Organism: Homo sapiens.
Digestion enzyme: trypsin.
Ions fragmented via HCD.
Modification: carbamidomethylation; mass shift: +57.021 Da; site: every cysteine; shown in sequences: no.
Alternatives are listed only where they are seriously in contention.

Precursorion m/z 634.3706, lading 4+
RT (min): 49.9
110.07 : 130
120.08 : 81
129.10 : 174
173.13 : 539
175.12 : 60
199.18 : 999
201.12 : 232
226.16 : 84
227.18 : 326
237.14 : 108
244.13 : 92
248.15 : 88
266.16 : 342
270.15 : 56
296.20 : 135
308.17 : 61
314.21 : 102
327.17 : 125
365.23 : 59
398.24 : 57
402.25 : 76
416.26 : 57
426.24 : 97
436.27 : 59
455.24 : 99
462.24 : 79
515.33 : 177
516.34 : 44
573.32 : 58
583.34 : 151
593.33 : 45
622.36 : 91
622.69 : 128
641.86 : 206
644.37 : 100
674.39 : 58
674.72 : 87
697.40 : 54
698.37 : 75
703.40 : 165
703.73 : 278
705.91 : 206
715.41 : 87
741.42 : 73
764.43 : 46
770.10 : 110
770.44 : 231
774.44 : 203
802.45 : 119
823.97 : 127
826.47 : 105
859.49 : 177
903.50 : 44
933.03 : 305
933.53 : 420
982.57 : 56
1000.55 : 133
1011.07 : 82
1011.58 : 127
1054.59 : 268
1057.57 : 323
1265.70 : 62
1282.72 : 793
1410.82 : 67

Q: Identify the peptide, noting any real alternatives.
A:
  LLSLSGVFAVHKPKGPTSAELLNR (99%)

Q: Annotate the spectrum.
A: a2 = 199.18 | y12 = 1282.72 | int LS-CO = 173.13 | y17²⁺ M+1 = 933.53 | int HK = 266.16 | b2 = 227.18 | y10 = 1057.57 | y17²⁺ = 933.03 | y20³⁺ M+1 = 703.73 | y20²⁺ = 1054.59 | int LS = 201.12 | y22³⁺ M+1 = 770.44 | y13²⁺ = 705.91 | y12²⁺ = 641.86 | y14²⁺ = 774.44 | y4 = 515.33 | y16²⁺ = 859.49 | y20³⁺ = 703.40 | b3-H2O = 296.20 | y9 = 1000.55 | immonium H = 110.07 | y17³⁺ M+1 = 622.69 | y19²⁺ M+1 = 1011.58 | y15²⁺ = 823.97 | y7 = 802.45 | y22³⁺ = 770.10 | int VH = 237.14 | b3 = 314.21 | y5 = 644.37 | int FAVH = 455.24 | int SGV = 244.13 | y17³⁺ = 622.36 | y6 = 715.41 | y19³⁺ M+1 = 674.72 | int KP = 226.16 | y19²⁺ = 1011.07 | immonium F = 120.08 | y3 = 402.25 | y13 = 1410.82 | y12-NH3 = 1265.70 | int AVH = 308.17 | y1 = 175.12 | int AVHK = 436.27 | int VHK = 365.23 | y19³⁺ = 674.39 | y18²⁺ = 982.57 | y6-H2O = 697.40 | y11²⁺ = 593.33 | y8 = 903.50

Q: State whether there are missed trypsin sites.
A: After K14; 1 in total.